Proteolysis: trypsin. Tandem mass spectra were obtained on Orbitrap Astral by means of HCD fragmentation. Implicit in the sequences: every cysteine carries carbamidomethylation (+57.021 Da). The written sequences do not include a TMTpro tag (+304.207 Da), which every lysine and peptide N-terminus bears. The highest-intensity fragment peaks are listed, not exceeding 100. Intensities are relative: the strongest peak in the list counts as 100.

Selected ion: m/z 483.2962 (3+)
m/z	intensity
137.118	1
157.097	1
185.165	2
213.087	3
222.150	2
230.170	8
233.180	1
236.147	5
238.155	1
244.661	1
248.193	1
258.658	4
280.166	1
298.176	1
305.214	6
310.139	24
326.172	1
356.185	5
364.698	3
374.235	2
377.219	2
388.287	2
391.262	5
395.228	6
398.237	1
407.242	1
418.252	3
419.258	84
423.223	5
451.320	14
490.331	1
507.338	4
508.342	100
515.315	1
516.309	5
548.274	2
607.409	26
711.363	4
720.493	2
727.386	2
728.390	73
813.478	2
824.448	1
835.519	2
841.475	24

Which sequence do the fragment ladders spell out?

Precursor: m/z 483.2962; charge: 3+; neutral mass: 1446.867 Da.

y-ion ladder, read starting at the C-terminus, from H2O plus a proton (19.018):
y1 451.320: +432.302 = K(+304.21)
y2 508.342: +57.022 = G
y3 607.409: +99.067 = V
y4 720.493: +113.084 = L/I
y5 835.519: +115.026 = D
From the last y ion to the intact peptide (MH+): 612.36 = an unresolved gap

Stepping through the b ions from the N-terminus, beginning from a proton (1.007):
b1 419.258: +418.251 = N with the terminal +304.21
b2 516.309: +97.051 = P
b4 728.390: +212.081 = tentatively D + P, order unknown
b5 841.475: +113.085 = L/I
What is left from the last b ion to MH+ less water: 588.39 = tentatively K(+304.21) + R, order unknown

From b 516.309, y 835.519 and the neutral mass: 97.05 = P

NPPDIVGK matches; calculated mass 1446.869 Da. The steps do not tell L from I, so the letters chosen there are not shown by the ladders.

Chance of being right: 99%
Ion assignments:
ion	m/z
int VG	157.097
int PD	213.087
whole tag	305.214
int PPD	310.139
int PDI	326.172
a1	391.262
b1	419.258
int PPDI	423.223
y1	451.320
y2-H2O	490.331
y2	508.342
y7^2	515.315
b2	516.309
y3	607.409
b4-NH3	711.363
y4	720.493
b4	728.390
a5	813.478
b5-NH3	824.448
y5	835.519
b5	841.475